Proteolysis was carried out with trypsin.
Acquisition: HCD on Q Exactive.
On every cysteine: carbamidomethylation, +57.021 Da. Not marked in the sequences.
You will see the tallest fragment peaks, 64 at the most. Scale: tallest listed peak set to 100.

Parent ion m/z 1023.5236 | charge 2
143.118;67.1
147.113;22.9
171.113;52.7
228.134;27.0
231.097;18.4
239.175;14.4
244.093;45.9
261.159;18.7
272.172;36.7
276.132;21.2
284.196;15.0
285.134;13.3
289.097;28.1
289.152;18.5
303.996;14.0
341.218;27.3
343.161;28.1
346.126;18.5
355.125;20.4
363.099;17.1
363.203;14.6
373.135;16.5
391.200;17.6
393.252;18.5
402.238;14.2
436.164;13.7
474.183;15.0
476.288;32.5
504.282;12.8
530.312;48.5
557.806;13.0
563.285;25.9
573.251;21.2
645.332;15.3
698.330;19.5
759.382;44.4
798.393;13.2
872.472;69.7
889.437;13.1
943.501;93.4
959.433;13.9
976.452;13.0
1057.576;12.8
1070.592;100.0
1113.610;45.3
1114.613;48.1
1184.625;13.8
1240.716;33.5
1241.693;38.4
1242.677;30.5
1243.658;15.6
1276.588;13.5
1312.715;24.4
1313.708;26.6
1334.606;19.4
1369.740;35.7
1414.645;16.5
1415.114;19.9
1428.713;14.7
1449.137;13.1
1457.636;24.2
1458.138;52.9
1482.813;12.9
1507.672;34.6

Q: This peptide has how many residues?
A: Residue count: 17.

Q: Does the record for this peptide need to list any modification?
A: No modifications to list.

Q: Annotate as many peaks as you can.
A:
147.11	y1 +K
563.29	y4 +TWE
872.47	y7 +PVI
1070.59	y9 +PT
1240.72	y11 +GL
1369.74	y12 +E
1482.81	y13 +I
276.13	b2 +FQ
436.16	b3 +C
976.45	b8
959.43	b8-NH3

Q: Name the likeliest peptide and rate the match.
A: FQCQIEGLPTPVITWEK
Certainty: confident

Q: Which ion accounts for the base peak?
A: At m/z 1070.592 the ion is y9, which denotes the last 9 residues (PTPVITWEK), charge 1+.

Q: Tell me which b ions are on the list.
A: b2, b3 and b8.

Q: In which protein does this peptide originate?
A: Immunoglobulin superfamily DCC subclass member 4 (IGDCC4, F1MGX7), residues 162 to 178.